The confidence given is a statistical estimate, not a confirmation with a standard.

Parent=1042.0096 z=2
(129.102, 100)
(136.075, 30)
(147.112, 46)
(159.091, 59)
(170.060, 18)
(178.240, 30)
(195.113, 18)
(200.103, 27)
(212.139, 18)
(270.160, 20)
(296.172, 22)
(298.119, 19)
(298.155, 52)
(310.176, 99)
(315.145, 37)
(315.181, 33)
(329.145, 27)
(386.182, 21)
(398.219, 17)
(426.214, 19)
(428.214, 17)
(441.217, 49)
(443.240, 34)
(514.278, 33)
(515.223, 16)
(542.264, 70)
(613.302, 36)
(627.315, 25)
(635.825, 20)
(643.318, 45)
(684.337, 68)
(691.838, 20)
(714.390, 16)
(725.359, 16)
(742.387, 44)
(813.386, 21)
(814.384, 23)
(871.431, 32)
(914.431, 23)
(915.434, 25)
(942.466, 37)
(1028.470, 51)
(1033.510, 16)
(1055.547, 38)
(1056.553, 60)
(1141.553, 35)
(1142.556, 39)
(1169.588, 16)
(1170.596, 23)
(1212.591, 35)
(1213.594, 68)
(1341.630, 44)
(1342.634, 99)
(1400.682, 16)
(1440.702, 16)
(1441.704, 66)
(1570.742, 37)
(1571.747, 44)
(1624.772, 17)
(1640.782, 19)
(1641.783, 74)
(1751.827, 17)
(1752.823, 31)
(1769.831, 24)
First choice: KWQAEVEALNTEAATMYK
Assignment confidence: confident
Close rivals: -
PTMs: none
Calculated mass: 2082.0092 Da
Error: -2.2 ppm
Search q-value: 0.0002
Measured neutral mass: 2082.005 Da
Order not shown by the fragments: K1-W2
Annotated peaks: y1-H2O+ at 129.10, Imm-Y at 136.08, y1+ at 147.11, Imm-W at 159.09, int. QA at 200.10, b2-NH3+ at 298.16, y2+ at 310.18, int. WQ at 315.15, b2+ at 315.18, int. QAE at 329.15, int. WQA at 386.18, b3-NH3+ at 426.21, int. QAEV at 428.21, y3+ at 441.22, b3+ at 443.24, b4+ at 514.28, int. WQAE at 515.22, y4+ at 542.26, y5+ at 613.30, b11-NH3++ at 627.32, b11++ at 635.83, b5+ at 643.32, y6+ at 684.34, b12-NH3++ at 691.84, a6+ at 714.39, b6-NH3+ at 725.36, b6+ at 742.39, y7+ at 813.39, b7+ at 871.43, y8+ at 914.43, y8+ isotope at 915.43, b8+ at 942.47, y9+ at 1028.47, b9+ at 1055.55, y10+ at 1141.55, y10+ isotope at 1142.56, b10+ at 1169.59, b10+ isotope at 1170.60, y11+ at 1212.59, y12+ at 1341.63, y13+ at 1440.70, y15+ at 1640.78, y16-NH3+ at 1751.83, y16-NH3+ isotope at 1752.82

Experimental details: Taxon: Prevotella intermedia ATCC 25611 = DSM 20706. Sample conditions: strain: ATCC 25611; medium: brain-heart infusion and tryptic soy broth with hemin, vitamin K and cysteine; time: 24 h growth. Enzyme used for proteolysis: trypsin. The measurements used Orbitrap Fusion Lumos as the mass spectrometer and HCD for fragmentation.